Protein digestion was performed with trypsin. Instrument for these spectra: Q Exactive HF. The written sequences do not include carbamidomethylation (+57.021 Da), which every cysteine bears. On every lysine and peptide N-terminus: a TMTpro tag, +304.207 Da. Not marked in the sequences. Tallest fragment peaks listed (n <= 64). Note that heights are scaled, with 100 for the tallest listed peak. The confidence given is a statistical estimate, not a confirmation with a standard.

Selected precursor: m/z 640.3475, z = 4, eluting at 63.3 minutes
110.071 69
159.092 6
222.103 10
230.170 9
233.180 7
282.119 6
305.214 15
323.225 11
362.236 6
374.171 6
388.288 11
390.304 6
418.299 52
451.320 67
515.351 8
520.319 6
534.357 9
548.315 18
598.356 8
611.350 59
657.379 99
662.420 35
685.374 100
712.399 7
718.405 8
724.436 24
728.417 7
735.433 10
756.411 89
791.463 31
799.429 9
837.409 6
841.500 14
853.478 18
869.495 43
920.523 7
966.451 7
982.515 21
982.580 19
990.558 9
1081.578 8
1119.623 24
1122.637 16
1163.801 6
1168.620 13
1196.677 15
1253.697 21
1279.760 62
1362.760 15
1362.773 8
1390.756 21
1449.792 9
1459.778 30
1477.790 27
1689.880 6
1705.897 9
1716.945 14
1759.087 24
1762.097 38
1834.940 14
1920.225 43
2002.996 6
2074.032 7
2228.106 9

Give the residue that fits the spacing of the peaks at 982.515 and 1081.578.
The spacing comes out at 99.063. That corresponds to valine (V), residue mass 99.068.

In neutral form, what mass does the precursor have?
The value is 2557.361 Da, the product of (m/z − 1.00728) and 4.

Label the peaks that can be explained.
451.320 y1 +K, 611.350 y2 +C, 724.436 y3 +L, 853.478 y4 +E, 982.515 y5 +E, 1081.578 y6 +V, 1168.620 y7 +S, 1689.880 y12, 362.236 b1 +G, 548.315 b2 +W, 685.374 b3 +H, 756.411 b4 +A, 869.495 b5 +I, 982.580 b6 +I, 1196.677 b8 +VD, 1253.697 b9 +G, 1390.756 b10 +H, 1477.790 b11 +S, 1705.897 b13 +VE, 1834.940 b14 +E, 1459.778 b11-H2O, 520.319 a2, 657.379 a3, 728.417 a4, 841.500 a5, 1362.760 a10, 1449.792 a11, 282.119 int. GHS, 110.071 Imm-H, 159.092 Imm-W, 305.214 whole tag

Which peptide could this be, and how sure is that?
GWHAIIVDGHSVEELCK (confidence 99%)

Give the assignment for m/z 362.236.
m/z 362.236 is due to b1, that is, the first residue (G), charge 1+.

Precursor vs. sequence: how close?
Taking 640.3475 as the calculated m/z, the error equals 0.0 ppm.

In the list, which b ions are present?
b1, b2, b3, b4, b5, b6, b8, b9, b10, b11, b13 and b14.